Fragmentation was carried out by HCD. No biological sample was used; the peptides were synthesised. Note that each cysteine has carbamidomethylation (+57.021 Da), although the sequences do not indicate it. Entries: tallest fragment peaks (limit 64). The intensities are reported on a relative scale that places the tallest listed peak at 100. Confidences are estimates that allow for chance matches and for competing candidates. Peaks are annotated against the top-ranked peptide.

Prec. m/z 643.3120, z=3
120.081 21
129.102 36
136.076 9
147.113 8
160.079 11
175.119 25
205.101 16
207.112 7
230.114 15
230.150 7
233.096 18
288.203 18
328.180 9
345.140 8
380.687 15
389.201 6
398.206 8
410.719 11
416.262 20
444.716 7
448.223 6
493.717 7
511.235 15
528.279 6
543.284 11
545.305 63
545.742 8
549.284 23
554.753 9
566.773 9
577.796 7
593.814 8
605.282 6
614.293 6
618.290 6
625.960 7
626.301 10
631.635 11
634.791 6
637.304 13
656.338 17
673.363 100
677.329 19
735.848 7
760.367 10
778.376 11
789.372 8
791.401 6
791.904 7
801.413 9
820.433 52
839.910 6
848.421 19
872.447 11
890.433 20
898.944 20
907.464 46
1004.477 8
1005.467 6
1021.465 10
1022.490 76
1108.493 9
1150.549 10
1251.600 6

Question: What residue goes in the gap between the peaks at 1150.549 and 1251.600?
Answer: Peak-to-peak difference 101.051; matches threonine (T), residue mass 101.048.

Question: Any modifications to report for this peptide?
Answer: The answer is no.

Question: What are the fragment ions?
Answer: [(175.119, "y1"), (288.203, "y2"), (416.262, "y3"), (545.305, "y4"), (673.363, "y5"), (820.433, "y6"), (410.719, "y6(2+)"), (907.464, "y7"), (1022.490, "y8"), (1150.549, "y9"), (1251.600, "y10"), (626.301, "y10(2+)"), (848.421, "y14(2+)"), (898.944, "y15(2+)"), (233.096, "b2"), (448.223, "b4"), (677.329, "b6"), (778.376, "b7"), (1021.465, "b9"), (511.235, "b9(2+)"), (1108.493, "b10"), (554.753, "b10(2+)"), (528.279, "y4-NH3"), (656.338, "y5-NH3"), (328.180, "y5-H2O(2+)"), (890.433, "y7-NH3"), (1004.477, "y8-H2O"), (1005.467, "y8-NH3"), (566.773, "y9-H2O(2+)"), (839.910, "y14-NH3(2+)"), (760.367, "b7-H2O"), (380.687, "b7-H2O(2+)"), (444.716, "b8-H2O(2+)"), (545.742, "b10-H2O(2+)"), (205.101, "a2"), (637.304, "prec-H2O(3+)"), (230.114, "internal TQ"), (230.150, "internal TK"), (345.140, "internal TQD"), (120.081, "immonium F")]

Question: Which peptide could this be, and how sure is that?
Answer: MTKSTQTQDSFQEQIR, high, 99%

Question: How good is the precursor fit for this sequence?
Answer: The error is +1.9 ppm relative to the theoretical m/z of 643.3108.

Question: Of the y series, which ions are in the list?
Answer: y1, y2, y3, y4, y5, y6, y7, y8, y9, y10, y14 and y15.

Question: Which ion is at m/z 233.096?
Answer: For m/z 233.096, the assignment is b2: the first 2 residues (MT), charge 1+.

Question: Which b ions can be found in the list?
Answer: b2, b4, b6, b7, b9 and b10.